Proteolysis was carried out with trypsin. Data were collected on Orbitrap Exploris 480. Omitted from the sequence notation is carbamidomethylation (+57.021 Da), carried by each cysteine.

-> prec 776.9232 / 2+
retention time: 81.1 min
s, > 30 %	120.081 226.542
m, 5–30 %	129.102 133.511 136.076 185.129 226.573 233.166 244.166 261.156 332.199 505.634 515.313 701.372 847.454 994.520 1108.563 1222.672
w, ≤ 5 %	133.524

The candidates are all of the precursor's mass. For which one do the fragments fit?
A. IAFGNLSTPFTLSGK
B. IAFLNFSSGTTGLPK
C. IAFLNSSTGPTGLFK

B. In terms of matched b and y ions, the counts are 2 for A, 7 for B and 4 for C.

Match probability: 99%
Assignments: F immonium at 120.081; y1-H2O at 129.102; b2 at 185.129; y9 at 847.454; y2 at 244.166; y11 at 1108.563; b3 at 332.199; y10 at 994.520; y5 at 515.313